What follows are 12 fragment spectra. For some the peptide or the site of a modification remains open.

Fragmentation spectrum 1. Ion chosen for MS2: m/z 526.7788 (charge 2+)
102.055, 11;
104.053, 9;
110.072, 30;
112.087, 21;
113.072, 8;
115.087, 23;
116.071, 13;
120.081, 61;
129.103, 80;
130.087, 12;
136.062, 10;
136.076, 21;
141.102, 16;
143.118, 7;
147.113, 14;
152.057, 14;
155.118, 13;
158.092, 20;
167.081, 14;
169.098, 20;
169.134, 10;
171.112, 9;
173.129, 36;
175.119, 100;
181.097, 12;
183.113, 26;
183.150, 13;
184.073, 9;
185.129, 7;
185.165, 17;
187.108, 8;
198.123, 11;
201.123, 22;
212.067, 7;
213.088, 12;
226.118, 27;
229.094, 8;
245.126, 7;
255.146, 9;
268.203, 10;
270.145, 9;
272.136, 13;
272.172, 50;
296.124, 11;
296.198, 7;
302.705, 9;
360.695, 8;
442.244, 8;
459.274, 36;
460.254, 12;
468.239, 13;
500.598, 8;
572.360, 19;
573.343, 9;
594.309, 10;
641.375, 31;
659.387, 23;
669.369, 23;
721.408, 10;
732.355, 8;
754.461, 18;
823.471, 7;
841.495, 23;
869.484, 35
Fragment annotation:
  175.119 y_1
  459.274 y_4
  572.360 y_5
  201.123 b_2
  158.092 y_1-NH3
  272.136 y_2-NH3
  442.244 y_4-NH3
  641.375 y_6-H3PO4
  754.461 y_7-H3PO4
  841.495 y_8-H3PO4
  183.113 b_2-H2O
  296.198 b_3-H2O
  173.129 a_2
  112.087 immonium R-NH3
Candidate peptides:
1. LSIS(+79.97)LGINR (0.85)
2. LS(+79.97)ISLGINR (0.15)

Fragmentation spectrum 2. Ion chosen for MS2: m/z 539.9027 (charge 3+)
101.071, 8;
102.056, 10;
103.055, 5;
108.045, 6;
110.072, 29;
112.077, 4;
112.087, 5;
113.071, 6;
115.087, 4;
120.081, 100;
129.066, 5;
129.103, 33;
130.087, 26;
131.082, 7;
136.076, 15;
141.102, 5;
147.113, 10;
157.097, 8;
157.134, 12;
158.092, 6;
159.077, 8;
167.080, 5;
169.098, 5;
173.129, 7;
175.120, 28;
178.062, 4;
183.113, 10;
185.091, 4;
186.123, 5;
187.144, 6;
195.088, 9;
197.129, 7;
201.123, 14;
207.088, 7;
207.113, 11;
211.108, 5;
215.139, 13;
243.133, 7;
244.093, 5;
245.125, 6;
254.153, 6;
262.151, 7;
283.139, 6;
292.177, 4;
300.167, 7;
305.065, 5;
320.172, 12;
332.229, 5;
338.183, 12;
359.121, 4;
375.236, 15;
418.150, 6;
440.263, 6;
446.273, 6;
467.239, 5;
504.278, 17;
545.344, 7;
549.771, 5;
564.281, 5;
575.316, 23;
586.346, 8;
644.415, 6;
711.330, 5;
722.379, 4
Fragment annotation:
  175.120 y_1
  262.151 y_2
  375.236 y_3
  504.278 y_4
  575.316 y_5
  722.379 y_6
  305.065 b_2
  418.150 b_3
  158.092 y_1-NH3
  245.125 y_2-NH3
  207.088 b_2-H3PO4
  320.172 b_3-H3PO4
  467.239 b_4-H3PO4
  173.129 int. IS-CO
  183.113 int. IS-H2O
  201.123 int. IS
  215.139 int. EI-CO
  243.133 int. EI
  102.056 immonium E
  110.072 immonium H
  112.087 immonium R-NH3
  120.081 immonium F
Candidate peptides:
1. S(+79.97)HIFEDSFAEISR (0.98)

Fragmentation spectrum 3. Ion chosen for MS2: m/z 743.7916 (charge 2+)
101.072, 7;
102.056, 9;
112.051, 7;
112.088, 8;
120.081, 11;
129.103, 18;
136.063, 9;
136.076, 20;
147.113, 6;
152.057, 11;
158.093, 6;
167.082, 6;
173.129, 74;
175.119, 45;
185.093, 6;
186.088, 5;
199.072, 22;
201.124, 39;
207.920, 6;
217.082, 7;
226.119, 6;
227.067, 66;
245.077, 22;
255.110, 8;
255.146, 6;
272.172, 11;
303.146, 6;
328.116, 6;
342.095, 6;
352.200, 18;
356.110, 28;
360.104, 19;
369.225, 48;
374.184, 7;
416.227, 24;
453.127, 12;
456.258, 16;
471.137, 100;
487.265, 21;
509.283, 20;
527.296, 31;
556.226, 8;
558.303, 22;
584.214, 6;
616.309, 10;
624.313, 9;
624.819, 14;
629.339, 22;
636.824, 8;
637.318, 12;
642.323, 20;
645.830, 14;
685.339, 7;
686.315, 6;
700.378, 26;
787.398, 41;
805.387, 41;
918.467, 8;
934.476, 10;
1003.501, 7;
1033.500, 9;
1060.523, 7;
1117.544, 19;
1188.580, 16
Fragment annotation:
  175.119 y_1
  272.172 y_2
  369.225 y_3
  456.258 y_4
  527.296 y_5
  642.323 y_6
  805.387 y_7
  918.467 y_8
  1033.500 y_9
  158.093 y_1-NH3
  255.146 y_2-NH3
  352.200 y_3-NH3
  509.283 y_5-H2O
  624.313 y_6-H2O
  227.067 b_2-H3PO4
  356.110 b_3-H3PO4
  471.137 b_4-H3PO4
  167.082 int. SP-H2O
  185.093 int. SP
  217.082 int. DE-CO
  245.077 int. DE
  342.095 int. DED-H2O
  360.104 int. DED
  102.056 immonium E
  112.088 immonium R-NH3
  136.076 immonium Y
Candidate peptides:
1. (+42.01)-S(+79.97)DEDIYDASPPR (0.99)

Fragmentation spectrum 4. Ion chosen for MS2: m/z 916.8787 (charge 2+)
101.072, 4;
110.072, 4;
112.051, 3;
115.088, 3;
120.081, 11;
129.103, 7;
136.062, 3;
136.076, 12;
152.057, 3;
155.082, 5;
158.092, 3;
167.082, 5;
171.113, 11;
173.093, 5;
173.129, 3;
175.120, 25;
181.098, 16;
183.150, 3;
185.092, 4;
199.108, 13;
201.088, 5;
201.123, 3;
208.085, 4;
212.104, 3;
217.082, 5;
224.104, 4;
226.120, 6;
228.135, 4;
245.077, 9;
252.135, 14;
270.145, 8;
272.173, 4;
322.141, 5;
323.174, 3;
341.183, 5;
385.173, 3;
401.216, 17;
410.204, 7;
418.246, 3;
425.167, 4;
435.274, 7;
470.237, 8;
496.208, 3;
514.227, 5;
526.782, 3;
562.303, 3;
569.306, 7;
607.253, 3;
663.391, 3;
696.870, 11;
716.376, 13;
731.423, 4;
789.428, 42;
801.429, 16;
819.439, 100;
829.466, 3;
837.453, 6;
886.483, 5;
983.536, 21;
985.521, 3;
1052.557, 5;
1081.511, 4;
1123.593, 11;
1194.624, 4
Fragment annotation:
  175.120 y_1
  401.216 y_3
  1081.511 y_9
  245.077 b_2
  158.092 y_1-NH3
  470.237 y_4-H3PO4
  569.306 y_5-H3PO4
  716.376 y_6-H3PO4
  829.466 y_7-H3PO4
  886.483 y_8-H3PO4
  983.536 y_9-H3PO4
  425.167 b_4-H3PO4
  496.208 b_5-H3PO4
  217.082 a_2
  120.081 immonium F
Candidate peptides:
1. DEPT(+79.97)AASPGLFVS(+79.97)PER (0.55)
2. DEPTAAS(+79.97)PGLFVS(+79.97)PER (0.40)

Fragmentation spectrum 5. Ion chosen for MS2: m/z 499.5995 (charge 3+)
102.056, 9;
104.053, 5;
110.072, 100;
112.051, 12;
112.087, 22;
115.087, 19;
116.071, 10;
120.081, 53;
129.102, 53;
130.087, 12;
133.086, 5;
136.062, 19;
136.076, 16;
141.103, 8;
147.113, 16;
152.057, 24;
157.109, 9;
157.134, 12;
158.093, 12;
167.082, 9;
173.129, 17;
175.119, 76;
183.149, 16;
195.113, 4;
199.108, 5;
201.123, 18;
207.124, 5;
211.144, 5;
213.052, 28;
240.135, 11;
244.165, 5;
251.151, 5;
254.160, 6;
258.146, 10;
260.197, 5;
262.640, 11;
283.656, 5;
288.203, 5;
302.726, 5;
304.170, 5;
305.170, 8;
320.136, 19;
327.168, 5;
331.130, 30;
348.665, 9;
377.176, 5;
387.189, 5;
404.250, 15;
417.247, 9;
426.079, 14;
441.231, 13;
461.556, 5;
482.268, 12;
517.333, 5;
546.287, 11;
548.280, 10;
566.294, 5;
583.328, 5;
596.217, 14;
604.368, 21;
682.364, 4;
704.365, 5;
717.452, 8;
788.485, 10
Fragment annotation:
  147.113 y_1
  260.197 y_2
  404.250 y_4
  517.333 y_5
  604.368 y_6
  717.452 y_7
  788.485 y_8
  596.217 b_5
  129.102 y_1-H2O
  130.087 y_1-NH3
  682.364 b_7-H3PO4
  112.087 immonium R-NH3
Candidate peptides:
1. S(+79.97)RSQGLALSLGSLK (0.50)
2. SRS(+79.97)QGLALSLGSLK (0.35)

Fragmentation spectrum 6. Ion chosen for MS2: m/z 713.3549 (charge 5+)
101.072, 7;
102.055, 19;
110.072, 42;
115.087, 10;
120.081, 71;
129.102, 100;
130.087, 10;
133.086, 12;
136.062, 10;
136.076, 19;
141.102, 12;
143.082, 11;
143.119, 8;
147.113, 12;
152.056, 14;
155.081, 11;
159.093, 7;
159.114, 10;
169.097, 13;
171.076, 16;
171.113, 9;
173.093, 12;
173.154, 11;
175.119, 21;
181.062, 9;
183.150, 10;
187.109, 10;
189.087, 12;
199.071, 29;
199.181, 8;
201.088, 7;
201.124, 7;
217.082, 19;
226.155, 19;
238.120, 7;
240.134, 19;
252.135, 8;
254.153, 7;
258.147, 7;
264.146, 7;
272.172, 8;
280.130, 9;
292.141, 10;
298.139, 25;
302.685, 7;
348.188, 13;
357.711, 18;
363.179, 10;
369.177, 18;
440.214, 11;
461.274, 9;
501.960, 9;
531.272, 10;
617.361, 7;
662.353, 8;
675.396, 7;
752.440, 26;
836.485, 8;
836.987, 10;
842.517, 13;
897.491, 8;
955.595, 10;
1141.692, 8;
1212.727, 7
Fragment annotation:
  147.113 y_1
  348.188 y_4
  461.274 y_5
  617.361 y_7
  357.711 y_8²⁺
  842.517 y_9
  955.595 y_10
  1141.692 y_12
  1212.727 y_13
  675.396 y_14²⁺
  752.440 y_16²⁺
  501.960 y_16³⁺
  836.485 y_18²⁺
  217.082 b_2
  129.102 y_1-H2O
  130.087 y_1-NH3
  187.109 y_2-NH3
  199.071 b_2-H2O
  298.139 b_3-H2O
  369.177 b_4-H2O
  440.214 b_5-H2O
  102.055 a_1
  189.087 a_2
  240.134 int. SVA-H2O
  258.147 int. SVA
  292.141 int. PGH
  363.179 int. APGH
  531.272 int. PAPGHA
  110.072 immonium H
  836.987 y_18²⁺ 13C
Candidate peptides:
1. ESVAAEKPKS(+79.97)PAPGHASS(+79.97)PAPGHASVIKPGVLGSGK (0.60)
2. ESVAAEKPKS(+79.97)PAPGHAS(+79.97)SPAPGHASVIKPGVLGSGK (0.15)
3. ESVAAEKPKSPAPGHAS(+79.97)S(+79.97)PAPGHASVIKPGVLGSGK (0.10)

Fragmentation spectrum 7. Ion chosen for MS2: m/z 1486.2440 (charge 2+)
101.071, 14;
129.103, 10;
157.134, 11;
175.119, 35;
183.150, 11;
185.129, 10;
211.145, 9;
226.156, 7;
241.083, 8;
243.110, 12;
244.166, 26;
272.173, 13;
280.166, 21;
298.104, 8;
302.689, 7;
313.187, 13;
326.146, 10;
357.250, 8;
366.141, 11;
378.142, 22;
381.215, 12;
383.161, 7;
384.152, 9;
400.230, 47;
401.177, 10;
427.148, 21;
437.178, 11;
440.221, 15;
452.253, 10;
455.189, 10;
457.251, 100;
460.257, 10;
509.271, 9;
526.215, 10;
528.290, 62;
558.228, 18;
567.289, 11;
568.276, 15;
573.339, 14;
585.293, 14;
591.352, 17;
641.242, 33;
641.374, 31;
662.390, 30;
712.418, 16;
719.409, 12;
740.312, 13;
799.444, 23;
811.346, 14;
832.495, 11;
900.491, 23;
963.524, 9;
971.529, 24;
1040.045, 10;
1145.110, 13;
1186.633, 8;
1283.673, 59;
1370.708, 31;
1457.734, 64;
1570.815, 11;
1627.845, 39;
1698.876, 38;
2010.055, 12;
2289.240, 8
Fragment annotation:
  175.119 y_1
  400.230 y_4
  457.251 y_5
  528.290 y_6
  641.374 y_7
  712.418 y_8
  799.444 y_9
  900.491 y_10
  971.529 y_11
  1283.673 y_14
  1370.708 y_15
  1457.734 y_16
  1570.815 y_17
  1627.845 y_18
  1698.876 y_19
  2010.055 y_22
  185.129 b_2
  313.187 b_3
  585.293 b_6
  440.221 y_5-NH3
  1040.045 y_23-H3PO4²⁺
  2289.240 y_25-H3PO4
  1145.110 y_25-H3PO4²⁺
  567.289 b_6-H2O
  568.276 b_6-NH3
  157.134 a_2
  183.150 int. PL-CO
  211.145 int. PL
  243.110 int. QN
  378.142 int. PLS(+79.97)
  401.177 int. QNGT
  101.071 immonium Q
Candidate peptides:
1. AIQNGTPLS(+79.97)PTLAGISSPSQATSALAGPGAR (0.98)

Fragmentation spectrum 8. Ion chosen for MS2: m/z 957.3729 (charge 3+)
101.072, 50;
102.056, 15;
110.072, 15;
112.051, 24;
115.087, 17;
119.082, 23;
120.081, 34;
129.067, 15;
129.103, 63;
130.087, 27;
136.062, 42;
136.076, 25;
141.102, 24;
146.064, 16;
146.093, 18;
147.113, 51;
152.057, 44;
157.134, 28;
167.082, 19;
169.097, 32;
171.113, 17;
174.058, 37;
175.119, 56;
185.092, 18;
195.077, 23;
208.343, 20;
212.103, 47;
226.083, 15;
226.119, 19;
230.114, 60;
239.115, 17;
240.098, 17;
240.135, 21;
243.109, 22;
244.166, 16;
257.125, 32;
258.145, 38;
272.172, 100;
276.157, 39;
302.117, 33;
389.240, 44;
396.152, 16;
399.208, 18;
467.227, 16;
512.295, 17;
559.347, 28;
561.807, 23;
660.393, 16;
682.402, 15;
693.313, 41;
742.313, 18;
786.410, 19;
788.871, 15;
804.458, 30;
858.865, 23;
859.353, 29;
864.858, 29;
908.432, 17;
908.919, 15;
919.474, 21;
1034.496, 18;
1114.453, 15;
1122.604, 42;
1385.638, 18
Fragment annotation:
  147.113 y_1
  276.157 y_2
  389.240 y_3
  559.347 y_5
  660.393 y_6
  919.474 y_9
  1034.496 y_10
  129.103 y_1-H2O
  130.087 y_1-NH3
  258.145 y_2-H2O
  467.227 b_5-NH3
  157.134 a_2
  243.109 int. AGN
  101.072 immonium Q
  102.056 immonium E
  120.081 immonium F
Candidate peptides:
1. LAGNQFEGEPNS(+79.97)DDS(+79.97)DDDGSTGLLEK (0.90)

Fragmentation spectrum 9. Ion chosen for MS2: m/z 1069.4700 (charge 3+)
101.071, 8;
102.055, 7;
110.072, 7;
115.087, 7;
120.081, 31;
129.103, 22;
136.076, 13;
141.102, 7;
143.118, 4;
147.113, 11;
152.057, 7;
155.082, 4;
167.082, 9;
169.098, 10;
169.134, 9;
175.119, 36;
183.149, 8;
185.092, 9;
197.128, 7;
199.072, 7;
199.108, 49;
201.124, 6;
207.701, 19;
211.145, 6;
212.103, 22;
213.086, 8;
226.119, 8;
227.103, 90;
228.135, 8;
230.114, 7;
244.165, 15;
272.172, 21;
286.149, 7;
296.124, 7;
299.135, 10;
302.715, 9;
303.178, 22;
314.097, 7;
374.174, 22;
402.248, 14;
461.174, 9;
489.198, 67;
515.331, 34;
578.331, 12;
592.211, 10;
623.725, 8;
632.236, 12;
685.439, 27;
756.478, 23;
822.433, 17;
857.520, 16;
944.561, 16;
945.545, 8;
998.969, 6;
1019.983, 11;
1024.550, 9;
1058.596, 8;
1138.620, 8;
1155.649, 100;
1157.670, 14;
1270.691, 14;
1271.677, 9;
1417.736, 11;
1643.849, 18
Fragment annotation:
  175.119 y_1
  303.178 y_2
  402.248 y_3
  515.331 y_4
  685.439 y_6
  756.478 y_7
  857.520 y_8
  944.561 y_9
  1058.596 y_10
  1155.649 y_11
  578.331 y_11²⁺
  1270.691 y_12
  1417.736 y_13
  1643.849 y_15
  822.433 y_15²⁺
  230.114 b_2
  286.149 y_2-NH3
  1138.620 y_11-NH3
  212.103 b_2-H2O
  213.086 b_2-NH3
  461.174 b_4-NH3
  592.211 b_5-NH3
  101.071 a_1
  183.149 int. IP-CO
  199.108 int. PE-CO
  211.145 int. IP
  227.103 int. PE
  228.135 int. VQ
  299.135 int. PNS
  374.174 int. PEF
  489.198 int. PEFD
  102.055 immonium E
  120.081 immonium F
Candidate peptides:
1. QTTM(+15.99)MS(+79.97)NASDDTAIPEFDPNSTAGILVQR (0.60)
2. QTTM(+15.99)MSNAS(+79.97)DDTAIPEFDPNSTAGILVQR (0.25)
3. QTTM(+15.99)MSNASDDT(+79.97)AIPEFDPNSTAGILVQR (0.10)

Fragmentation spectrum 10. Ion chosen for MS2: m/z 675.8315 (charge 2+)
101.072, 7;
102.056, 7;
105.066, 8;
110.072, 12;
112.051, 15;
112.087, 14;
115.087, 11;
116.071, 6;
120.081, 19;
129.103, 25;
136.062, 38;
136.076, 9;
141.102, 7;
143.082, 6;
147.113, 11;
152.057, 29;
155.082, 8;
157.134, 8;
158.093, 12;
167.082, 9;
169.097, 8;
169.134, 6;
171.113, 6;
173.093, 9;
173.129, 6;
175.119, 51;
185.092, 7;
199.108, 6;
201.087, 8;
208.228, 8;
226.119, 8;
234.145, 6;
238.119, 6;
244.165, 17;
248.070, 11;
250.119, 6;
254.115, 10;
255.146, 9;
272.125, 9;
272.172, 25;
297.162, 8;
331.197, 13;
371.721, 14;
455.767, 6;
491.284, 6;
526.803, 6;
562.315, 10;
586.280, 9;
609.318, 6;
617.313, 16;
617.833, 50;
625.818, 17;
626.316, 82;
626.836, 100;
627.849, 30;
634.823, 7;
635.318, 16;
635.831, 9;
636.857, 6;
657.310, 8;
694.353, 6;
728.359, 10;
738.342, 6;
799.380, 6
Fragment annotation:
  175.119 y_1
  371.721 y_6²⁺
  201.087 b_2
  272.125 b_3
  158.093 y_1-NH3
  455.767 y_8-H3PO4²⁺
  491.284 y_9-H3PO4²⁺
  526.803 y_10-H3PO4²⁺
  562.315 y_11-H3PO4²⁺
  254.115 b_3-H2O
  102.056 a_1
  173.093 a_2
  626.836 p-H3PO4²⁺
  112.087 immonium R-NH3
Candidate peptides:
1. EAAAVS(+79.97)PSLNRR (0.95)

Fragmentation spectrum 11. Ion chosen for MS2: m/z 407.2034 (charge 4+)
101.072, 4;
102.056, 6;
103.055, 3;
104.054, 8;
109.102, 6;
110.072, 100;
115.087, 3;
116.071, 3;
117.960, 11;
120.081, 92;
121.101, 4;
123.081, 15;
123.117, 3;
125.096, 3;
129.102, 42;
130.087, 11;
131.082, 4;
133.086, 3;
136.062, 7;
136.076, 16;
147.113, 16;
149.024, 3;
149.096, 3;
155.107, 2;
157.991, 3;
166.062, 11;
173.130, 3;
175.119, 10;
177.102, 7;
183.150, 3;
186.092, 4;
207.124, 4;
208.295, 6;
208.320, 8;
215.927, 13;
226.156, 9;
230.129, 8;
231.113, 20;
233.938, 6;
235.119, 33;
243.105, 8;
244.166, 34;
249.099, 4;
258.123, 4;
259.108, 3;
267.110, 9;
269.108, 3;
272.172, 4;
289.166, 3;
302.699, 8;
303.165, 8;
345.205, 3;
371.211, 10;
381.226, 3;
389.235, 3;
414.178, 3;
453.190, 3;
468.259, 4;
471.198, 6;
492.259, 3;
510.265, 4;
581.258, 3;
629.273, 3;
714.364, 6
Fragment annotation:
  147.113 y_1
  244.166 y_2
  381.226 y_3
  510.265 y_4
  714.364 y_6
  129.102 y_1-H2O
  130.087 y_1-NH3
  226.156 y_2-H2O
  492.259 y_4-H2O
  258.123 b_2-H2O
  259.108 b_2-NH3
  371.211 b_3-H2O
  468.259 b_4-H2O
  303.165 b_5-H2O²⁺
  101.072 a_1
  207.124 int. PH-CO
  235.119 int. PH
  249.099 int. EH-H2O
  267.110 int. EH
  269.108 int. HM
  414.178 int. FEH
  453.190 int. PHMS
  471.198 int. GFEH
  102.056 immonium E
  104.054 immonium M
  110.072 immonium H
  120.081 immonium F
Candidate peptides:
1. QFLPHMSAGFEHPK (0.90)

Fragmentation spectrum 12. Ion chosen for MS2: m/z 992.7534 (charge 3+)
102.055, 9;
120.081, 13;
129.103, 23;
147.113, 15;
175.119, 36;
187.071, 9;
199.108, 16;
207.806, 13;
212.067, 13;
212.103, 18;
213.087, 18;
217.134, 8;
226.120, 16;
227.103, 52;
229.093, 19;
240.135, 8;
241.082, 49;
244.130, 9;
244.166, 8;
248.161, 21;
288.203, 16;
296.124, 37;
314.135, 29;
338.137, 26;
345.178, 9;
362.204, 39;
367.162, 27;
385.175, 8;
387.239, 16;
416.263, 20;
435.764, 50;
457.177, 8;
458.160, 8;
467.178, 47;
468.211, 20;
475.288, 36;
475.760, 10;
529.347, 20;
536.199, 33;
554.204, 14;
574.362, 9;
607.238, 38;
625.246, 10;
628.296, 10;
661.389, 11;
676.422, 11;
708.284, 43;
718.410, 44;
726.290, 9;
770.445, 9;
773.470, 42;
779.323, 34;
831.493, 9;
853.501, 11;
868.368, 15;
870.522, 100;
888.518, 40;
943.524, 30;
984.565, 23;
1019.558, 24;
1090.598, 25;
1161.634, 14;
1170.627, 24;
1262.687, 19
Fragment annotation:
  175.119 y_1
  288.203 y_2
  416.263 y_3
  529.347 y_4
  676.422 y_5
  773.470 y_6
  387.239 y_6²⁺
  870.522 y_7
  435.764 y_7²⁺
  984.565 y_8
  1170.627 y_10
  229.093 b_2
  458.160 b_4
  853.501 y_7-NH3
  212.067 b_2-NH3
  554.204 b_5-H2O
  212.103 int. GGP
  457.177 int. NNNN
  102.055 immonium E
  120.081 immonium F
Candidate peptides:
1. NNNDNNNNDDGGPNS(+79.97)GLGENPPFLQIR (0.90)

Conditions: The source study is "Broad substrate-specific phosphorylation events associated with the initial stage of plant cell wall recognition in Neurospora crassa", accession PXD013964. Species sampled: Neurospora crassa. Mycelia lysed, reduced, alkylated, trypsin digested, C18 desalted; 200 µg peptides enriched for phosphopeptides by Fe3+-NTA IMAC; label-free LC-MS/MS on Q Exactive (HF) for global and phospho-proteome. The sample was digested using trypsin.